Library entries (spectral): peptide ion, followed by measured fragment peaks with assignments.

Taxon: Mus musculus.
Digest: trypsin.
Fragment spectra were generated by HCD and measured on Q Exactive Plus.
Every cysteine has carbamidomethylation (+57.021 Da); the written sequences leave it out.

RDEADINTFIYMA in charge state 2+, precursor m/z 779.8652
(120.0810 999) <immonium F>
(136.0755 919) <immonium Y>
(175.1189 538)
(1175.5769 505) <b10>
(1044.5790 499)
(159.0916 482)
(129.1021 448)
(1062.4865 435) <b9>
(213.1587 377)
(267.1149 343)
(110.0712 340)
(185.1646 333)
(1301.6844 304)
(402.2336 288)
(1115.6044 287)
(915.4122 267) <b8>
(201.1230 259)
(1147.5758 253) <a10>
(147.1126 245)
(215.1381 239)
(175.0860 235)
(860.4508 222)
(221.0943 221) <y2>
(628.3351 221)
(248.1600 202)
(258.1066 197)
(243.1335 185)
(243.1114 148)
(219.1117 131)
(1338.6300 128) <b11>
(240.0973 126)
(801.4256 124)
(241.0811 123)
(1032.4948 122)
(426.1752 121)
(817.4445 119)
(187.1070 118)
(897.4044 113) <b8-H2O>
(306.1602 111)
(215.1021 109)
(1119.5394 107)
(229.1173 106)
(227.1746 106)
(361.1822 105)
(228.1334 101)
(587.2396 100) <b5>
(159.0775 100)
(187.0708 98)
(226.0815 97)
(720.3171 93)
(130.0862 92)
(449.2040 89) <b8-H2O²⁺>
(446.2747 83)
(1030.5277 83)
(559.3572 82)
(850.3619 82)
(334.1522 80)
(1217.5789 78)
(401.1750 78) <b3>
(295.1099 78)
(183.1488 78)
(588.2167 77)
(670.3362 77)
(1088.4194 76)
Conf.: 0.99

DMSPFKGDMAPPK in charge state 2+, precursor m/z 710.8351
(341.2181 999) <y3>
(129.1023 639) <y1-H2O>
(244.1651 454) <y2>
(747.3474 424)
(136.0757 400)
(120.0810 355) <immonium F>
(110.0715 317)
(219.0797 300) <a2>
(147.1130 245) <y1>
(175.1197 224)
(242.1495 218)
(809.4167 213)
(247.0744 208) <b2>
(288.2028 193)
(646.3765 185)
(834.3790 174)
(1087.5549 173) <y10>
(715.3416 172) <y7>
(130.0863 152) <y1-NH3>
(1080.4446 147) <b10>
(644.3782 141)
(201.1234 124)
(217.1342 121)
(843.4518 120)
(544.2886 120) <y10²⁺>
(942.4038 111)
(387.1326 108)
(226.1544 108) <y2-H2O>
(185.1644 104)
(373.2243 104) <PFK internal>
(677.3574 102)
(922.4988 102)
(943.9651 99)
(171.0765 96)
(619.2858 95)
(1071.4355 88)
(1218.5038 87)
(503.2279 87)
(990.5042 87) <y9>
(844.4180 84)
(878.3679 80) <b8>
(185.0917 78)
(745.4169 73)
(332.1608 70) <SPF internal>
(245.1285 70)
(249.1236 68)
(858.5001 68)
(101.0715 67)
(104.0530 62) <immonium M>
(157.0972 61)
(229.1186 61)
(334.1069 41) <b3>
(203.1028 40)
(782.3694 39)
(588.3042 39)
(215.1391 38)
(197.1281 37)
(776.3743 37)
(323.2072 37) <y3-H2O>
(708.3670 37)
(1053.4351 36)
(645.3697 35)
(175.1096 35)
(913.4625 34)
Conf.: 0.99